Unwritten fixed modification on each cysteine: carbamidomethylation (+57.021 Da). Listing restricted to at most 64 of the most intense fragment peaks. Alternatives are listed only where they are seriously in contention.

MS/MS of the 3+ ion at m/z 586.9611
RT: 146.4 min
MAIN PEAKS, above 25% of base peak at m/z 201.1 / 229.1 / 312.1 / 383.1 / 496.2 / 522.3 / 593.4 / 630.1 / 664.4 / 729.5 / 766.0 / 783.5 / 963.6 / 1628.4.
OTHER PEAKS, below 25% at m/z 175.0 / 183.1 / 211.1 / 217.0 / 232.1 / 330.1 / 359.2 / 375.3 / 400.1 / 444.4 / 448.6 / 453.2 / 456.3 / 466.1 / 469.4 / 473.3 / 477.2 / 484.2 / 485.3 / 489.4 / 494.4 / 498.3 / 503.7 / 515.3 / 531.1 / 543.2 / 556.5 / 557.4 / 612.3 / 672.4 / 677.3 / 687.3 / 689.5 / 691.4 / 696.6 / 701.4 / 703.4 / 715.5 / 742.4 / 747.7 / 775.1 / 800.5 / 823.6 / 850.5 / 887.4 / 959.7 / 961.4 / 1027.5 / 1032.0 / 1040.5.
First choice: LDTGNFAWASEAIAHR, 99%
Mods: none
Elemental formula: C78H115N23O24
Precursor mass error: +7.3 ppm
Bond coverage: 12 of 15
Precursor neutral mass: 1757.861 Da
Fragment matches: [(175.0, "y1"), (312.1, "y2"), (383.1, "y3"), (496.2, "y4"), (783.5, "y7"), (1040.5, "y9"), (556.5, "y10²⁺"), (687.3, "y12²⁺"), (766.0, "y14²⁺"), (823.6, "y15²⁺"), (229.1, "b2"), (330.1, "b3"), (453.2, "b8²⁺"), (211.1, "b2-H2O"), (484.2, "b5-NH3"), (701.4, "b7-H2O"), (887.4, "b8-H2O"), (444.4, "b8-H2O²⁺"), (201.1, "a2"), (359.2, "a4"), (715.5, "y13²⁺ or b14-H2O²⁺")]

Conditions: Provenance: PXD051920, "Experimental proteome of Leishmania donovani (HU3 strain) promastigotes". Derived from Leishmania donovani. Experimental condition: strain: HU3; material: promastigote cells; time: mid-logarithmic growth phase; medium: RPMI with 10% fetal bovine serum and hemin. Peptides were generated by digestion with trypsin. Tandem mass spectra were obtained on LTQ Orbitrap Velos. Fragment tolerance: 0.5 m/z.